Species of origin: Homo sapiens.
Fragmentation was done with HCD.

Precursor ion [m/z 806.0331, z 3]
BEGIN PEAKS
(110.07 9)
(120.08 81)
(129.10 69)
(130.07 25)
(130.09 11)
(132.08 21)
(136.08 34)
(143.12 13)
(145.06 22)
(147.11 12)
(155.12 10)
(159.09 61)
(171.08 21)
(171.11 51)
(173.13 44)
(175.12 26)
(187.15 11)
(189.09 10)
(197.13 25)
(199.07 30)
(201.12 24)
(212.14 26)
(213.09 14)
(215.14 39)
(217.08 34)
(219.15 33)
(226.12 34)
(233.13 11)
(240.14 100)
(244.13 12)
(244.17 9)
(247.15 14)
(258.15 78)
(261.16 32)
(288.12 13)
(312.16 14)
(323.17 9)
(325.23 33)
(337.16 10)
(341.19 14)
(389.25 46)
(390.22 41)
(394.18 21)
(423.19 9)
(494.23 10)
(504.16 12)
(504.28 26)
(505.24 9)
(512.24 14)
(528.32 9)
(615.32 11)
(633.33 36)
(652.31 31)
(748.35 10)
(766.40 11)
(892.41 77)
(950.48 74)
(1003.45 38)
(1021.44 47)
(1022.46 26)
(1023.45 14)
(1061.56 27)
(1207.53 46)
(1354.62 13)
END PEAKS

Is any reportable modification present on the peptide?
No.

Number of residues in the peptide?
22 residues long.

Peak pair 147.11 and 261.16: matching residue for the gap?
The step is 114.05; asparagine (N) has residue mass 114.04 and matches it.

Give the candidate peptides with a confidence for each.
- IGSLTDGSTETFWESGDEDKNK: almost certain, 99%

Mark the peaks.
y1 at 147.11, y2 at 261.16, y3 at 389.25, y4 at 504.28, y5 at 633.33, y6 at 748.35, y8 at 892.41, y9 at 1021.44, y10 at 1207.53, y18 2+ at 1023.45, b2 at 171.11, b3 at 258.15, y1-H2O at 129.10, y1-NH3 at 130.09, y2-NH3 at 244.13, y5-H2O at 615.32, y9-H2O at 1003.45, b3-H2O at 240.14, a2 at 143.12, internal-GS at 145.06, internal-ST-H2O at 171.08, internal-SL-CO at 173.13, internal-LT-CO at 187.15, internal-ST at 189.09, internal-LT-H2O at 197.13, internal-TD-H2O at 199.07, internal-SL at 201.12, internal-LT at 215.14, internal-TD at 217.08, immonium F at 120.08, immonium W at 159.09

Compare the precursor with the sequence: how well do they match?
The theoretical m/z is 806.0311, which gives an error of +2.5 ppm.

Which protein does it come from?
E3 ubiquitin-protein ligase MYCBP2 (MYCBP2, O75592), residues 3757 to 3778.

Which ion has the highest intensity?
The peak at m/z 240.14 belongs to b3-H2O, i.e. the first 3 residues (IGS), charge 1+ after loss of water.